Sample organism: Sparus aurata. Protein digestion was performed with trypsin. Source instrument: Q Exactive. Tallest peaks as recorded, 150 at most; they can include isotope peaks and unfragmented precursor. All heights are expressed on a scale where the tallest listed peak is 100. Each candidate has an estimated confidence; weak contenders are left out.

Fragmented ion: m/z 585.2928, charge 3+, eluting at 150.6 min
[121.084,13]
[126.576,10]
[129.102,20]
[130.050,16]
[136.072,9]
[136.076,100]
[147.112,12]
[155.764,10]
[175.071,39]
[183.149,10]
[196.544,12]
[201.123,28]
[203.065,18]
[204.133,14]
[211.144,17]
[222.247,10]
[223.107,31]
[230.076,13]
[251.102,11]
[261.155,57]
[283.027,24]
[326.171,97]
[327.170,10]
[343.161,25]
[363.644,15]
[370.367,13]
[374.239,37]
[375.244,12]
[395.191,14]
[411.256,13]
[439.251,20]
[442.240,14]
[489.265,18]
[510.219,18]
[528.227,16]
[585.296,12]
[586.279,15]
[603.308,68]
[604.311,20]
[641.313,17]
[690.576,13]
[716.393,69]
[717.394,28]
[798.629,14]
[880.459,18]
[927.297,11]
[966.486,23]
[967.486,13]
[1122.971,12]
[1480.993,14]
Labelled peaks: 147.11 -> y1+ +K | 204.13 -> y2+ +G | 261.16 -> y3+ +G | 374.24 -> y4+ +I | 489.27 -> y5+ +D | 603.31 -> y6+ +N | 716.39 -> y7+ +L | 966.49 -> y9+ +SY | 203.07 -> b2+ +DS | 528.23 -> b5+ +PLD | 641.31 -> b6+ +I | 129.10 -> y1-H2O+ | 395.19 -> b4-H2O+ | 510.22 -> b5-H2O+ | 175.07 -> a2+ | 183.15 -> int PL-CO | 211.14 -> int PL | 223.11 -> int SY-CO | 230.08 -> int ND | 251.10 -> int SY | 326.17 -> int PLD | 343.16 -> int LND | 439.25 -> int PLDI | 136.08 -> imm. Y | 327.17 -> int PLD 13C | 375.24 -> y4+ 13C | 604.31 -> y6+ 13C | 717.39 -> y7+ 13C | 967.49 -> y9+ 13C
Suggested sequence: DSPLDIFSYLNDIGGK
Probability: 0.99
Modified residues: none
Formula: C79H120N18O27
Monoisotopic mass: 1752.8570 Da
Precursor mass error: -0.3 ppm
Share of listed intensity explained: 74%
Bonds covered: 11 of 15
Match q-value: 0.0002
Source protein: Argininosuccinate synthase (ASS1, A0A671YST2)
Position in protein: 244-259
Residues whose order the peaks leave open: D1-S2, P3-D5, S8-Y9